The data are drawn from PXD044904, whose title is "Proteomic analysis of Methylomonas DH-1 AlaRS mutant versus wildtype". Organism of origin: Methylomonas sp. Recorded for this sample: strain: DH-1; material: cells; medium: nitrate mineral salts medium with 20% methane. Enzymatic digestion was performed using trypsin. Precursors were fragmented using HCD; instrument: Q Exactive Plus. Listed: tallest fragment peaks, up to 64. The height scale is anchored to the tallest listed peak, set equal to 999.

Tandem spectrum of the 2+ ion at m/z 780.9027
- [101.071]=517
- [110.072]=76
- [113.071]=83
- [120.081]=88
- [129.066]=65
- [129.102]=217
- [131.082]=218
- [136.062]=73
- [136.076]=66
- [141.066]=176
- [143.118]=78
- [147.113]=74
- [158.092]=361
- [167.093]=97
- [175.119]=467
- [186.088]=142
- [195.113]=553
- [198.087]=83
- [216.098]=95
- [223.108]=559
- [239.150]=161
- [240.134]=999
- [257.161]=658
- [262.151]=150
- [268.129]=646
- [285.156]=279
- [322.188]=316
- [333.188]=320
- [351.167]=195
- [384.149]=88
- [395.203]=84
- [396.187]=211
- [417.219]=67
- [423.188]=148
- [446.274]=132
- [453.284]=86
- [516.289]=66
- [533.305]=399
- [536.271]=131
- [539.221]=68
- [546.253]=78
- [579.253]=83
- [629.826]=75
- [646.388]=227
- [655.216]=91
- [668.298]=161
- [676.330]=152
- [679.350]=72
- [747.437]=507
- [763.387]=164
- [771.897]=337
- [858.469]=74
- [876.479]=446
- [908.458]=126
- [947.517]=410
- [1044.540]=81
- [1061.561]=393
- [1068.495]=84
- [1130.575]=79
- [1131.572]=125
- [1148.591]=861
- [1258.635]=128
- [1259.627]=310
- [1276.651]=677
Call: (+57.02)-QVQSNAETLSIASR
How sure: uncertain
Could also be: none close
Assignments: 175.12 y_1 | 262.15 y_2 | 333.19 y_3 | 446.27 y_4 | 533.31 y_5 | 646.39 y_6 | 747.44 y_7 | 876.48 y_8 | 947.52 y_9 | 1061.56 y_10 | 1148.59 y_11 | 1276.65 y_12 | 186.09 b_1 | 285.16 b_2 | 858.47 y_8-H2O | 1044.54 y_10-NH3 | 1130.58 y_11-H2O | 1131.57 y_11-NH3 | 1258.64 y_12-H2O | 1259.63 y_12-NH3 | 629.83 y_12-H2O^2 | 268.13 b_2-NH3 | 395.20 b_3-H2O | 396.19 b_3-NH3 | 668.30 b_6-NH3 | 158.09 a_1 | 257.16 a_2 | 771.90 p-H2O^2 | 198.09 int. QS-H2O | 216.10 int. QS | 101.07 immonium Q